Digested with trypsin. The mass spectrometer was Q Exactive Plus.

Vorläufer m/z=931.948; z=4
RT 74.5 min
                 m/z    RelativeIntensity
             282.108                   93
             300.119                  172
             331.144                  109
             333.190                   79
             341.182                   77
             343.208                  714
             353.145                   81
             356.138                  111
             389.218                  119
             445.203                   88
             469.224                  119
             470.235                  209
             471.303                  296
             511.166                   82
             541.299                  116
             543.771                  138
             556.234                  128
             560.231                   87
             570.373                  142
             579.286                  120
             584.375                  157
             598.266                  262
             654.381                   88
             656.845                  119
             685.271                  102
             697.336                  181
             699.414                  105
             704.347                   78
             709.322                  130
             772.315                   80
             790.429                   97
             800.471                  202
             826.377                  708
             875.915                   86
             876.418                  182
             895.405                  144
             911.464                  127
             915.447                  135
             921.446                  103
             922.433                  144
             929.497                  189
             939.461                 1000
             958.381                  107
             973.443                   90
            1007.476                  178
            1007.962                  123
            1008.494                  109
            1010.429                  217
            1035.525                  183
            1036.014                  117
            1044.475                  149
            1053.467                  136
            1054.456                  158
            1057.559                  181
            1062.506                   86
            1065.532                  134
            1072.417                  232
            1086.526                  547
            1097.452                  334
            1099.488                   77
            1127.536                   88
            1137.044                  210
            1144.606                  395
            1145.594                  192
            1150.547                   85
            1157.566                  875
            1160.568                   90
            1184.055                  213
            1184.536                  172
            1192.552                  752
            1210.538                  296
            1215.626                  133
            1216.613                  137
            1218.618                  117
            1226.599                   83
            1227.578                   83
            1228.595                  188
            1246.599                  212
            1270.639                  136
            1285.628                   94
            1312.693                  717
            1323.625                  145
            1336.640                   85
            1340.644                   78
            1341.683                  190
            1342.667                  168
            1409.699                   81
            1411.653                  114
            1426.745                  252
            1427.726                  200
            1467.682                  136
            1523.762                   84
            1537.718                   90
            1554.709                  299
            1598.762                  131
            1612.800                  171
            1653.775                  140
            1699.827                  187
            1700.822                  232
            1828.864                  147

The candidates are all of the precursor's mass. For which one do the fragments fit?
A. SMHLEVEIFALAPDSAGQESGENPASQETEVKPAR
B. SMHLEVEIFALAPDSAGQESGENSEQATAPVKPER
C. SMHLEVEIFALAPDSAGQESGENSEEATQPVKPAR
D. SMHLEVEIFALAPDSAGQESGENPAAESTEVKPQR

Candidate A, SMHLEVEIFALAPDSAGQESGENPASQETEVKPAR. Matched ions (b and y): 30 for A, 22 for B, 25 for C and 23 for D.

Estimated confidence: 0.99
Identified fragments:
  343.208 y3
  471.303 y4
  570.373 y5
  699.414 y6
  800.471 y7
  929.497 y8
  1057.559 y9
  1144.606 y10
  1215.626 y11
  1312.693 y12
  656.845 y12++
  1426.745 y13
  1612.800 y15
  1699.827 y16
  1828.864 y17
  1007.476 y19++
  1192.552 y23++
  356.138 b3
  469.224 b4
  598.266 b5
  697.336 b6
  826.377 b7
  939.461 b8
  470.235 b8++
  1086.526 b9
  543.771 b9++
  1157.566 b10
  579.286 b10++
  1270.639 b11
  1341.683 b12
  1409.699 y13-NH3
  1184.055 y23-NH3++
  921.446 b8-H2O
  875.915 b17-H2O++
  911.464 a8
  282.108 int PDS-H2O
  300.119 int PDS
  556.234 int PDSAGQ
  1700.822 y16 13C